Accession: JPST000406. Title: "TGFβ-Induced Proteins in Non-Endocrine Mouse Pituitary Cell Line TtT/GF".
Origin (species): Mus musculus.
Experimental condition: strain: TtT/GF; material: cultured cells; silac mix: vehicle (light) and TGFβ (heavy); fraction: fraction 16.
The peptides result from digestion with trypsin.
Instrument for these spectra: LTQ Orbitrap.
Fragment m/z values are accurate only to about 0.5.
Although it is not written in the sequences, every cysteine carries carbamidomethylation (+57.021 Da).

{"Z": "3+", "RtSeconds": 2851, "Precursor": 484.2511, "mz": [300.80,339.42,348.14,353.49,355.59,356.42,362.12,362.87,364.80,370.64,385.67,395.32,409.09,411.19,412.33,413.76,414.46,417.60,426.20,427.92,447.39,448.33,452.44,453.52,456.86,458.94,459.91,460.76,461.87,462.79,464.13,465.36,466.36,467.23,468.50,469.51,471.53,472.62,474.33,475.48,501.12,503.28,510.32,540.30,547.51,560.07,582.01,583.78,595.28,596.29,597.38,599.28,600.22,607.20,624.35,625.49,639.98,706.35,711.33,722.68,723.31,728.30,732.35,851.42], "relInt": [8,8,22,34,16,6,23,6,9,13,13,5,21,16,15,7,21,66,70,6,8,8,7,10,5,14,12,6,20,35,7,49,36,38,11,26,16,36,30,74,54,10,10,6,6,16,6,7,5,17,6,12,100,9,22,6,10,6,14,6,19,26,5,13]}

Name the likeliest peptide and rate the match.
GDSHLNVQVSNFK[Label:13C(6)] (confident)

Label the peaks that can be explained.
501.12 = y4, 600.22 = y5, 300.80 = y5++, 728.30 = y6, 364.80 = y6++, 414.46 = y7++, 471.53 = y8++, 596.29 = y10++, 639.98 = y11++, 465.36 = y12+++, 624.35 = b6, 723.31 = b7, 362.12 = b7++, 851.42 = b8, 426.20 = b8++, 475.48 = b9++, 510.32 = b5 or b10-H2O++, 625.49 = b6 isotope

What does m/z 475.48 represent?
m/z 475.48 is identified as b9++, representing the first 9 residues (GDSHLNVQV), charge 2+.

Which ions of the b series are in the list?
b6, b7, b8 and b9.

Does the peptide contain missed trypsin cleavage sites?
None.

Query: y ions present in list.
y4, y5, y6, y7, y8, y10, y11 and y12.